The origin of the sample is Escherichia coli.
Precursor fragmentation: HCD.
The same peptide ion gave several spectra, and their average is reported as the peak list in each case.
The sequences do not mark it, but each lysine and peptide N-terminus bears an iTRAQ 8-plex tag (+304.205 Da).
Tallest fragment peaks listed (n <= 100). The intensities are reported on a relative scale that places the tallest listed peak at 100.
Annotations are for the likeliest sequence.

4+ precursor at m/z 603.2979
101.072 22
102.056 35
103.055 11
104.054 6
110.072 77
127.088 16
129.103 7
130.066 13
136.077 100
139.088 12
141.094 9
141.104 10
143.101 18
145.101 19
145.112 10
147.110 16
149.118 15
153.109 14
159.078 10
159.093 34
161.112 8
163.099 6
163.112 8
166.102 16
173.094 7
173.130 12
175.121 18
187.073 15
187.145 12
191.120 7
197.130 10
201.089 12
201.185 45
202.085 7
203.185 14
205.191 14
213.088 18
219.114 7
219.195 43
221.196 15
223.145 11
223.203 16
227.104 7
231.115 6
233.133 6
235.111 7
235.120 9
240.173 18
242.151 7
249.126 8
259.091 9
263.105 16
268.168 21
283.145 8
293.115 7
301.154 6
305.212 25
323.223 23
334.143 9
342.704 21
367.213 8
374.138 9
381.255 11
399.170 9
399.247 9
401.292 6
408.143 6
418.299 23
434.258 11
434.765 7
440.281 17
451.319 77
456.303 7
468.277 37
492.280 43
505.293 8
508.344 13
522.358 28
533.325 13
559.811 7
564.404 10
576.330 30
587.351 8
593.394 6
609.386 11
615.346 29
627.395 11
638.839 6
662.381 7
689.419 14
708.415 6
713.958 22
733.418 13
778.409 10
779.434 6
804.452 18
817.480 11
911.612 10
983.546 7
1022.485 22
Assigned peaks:
451.319	y1 +K
522.358	y2 +A
593.394	y3 +A
708.415	y4 +D
468.277	b1 +Y
615.346	b2 +F
778.409	b3 +Y
1022.485	b5 +ED
440.281	a1
587.351	a2
334.143	internal-DFA
408.143	internal-YED
102.056	immonium E
136.077	immonium Y
305.212	intact tag
Best match: YFYEDFAEFDADAAK - near certain
Elemental formula: C99[13C]14H156N22[15N]2O34
Theoretical neutral mass: 2409.1626 Da
Taxon: Escherichia coli
Order not fixed by the main ion series: E4-D5, F6-A11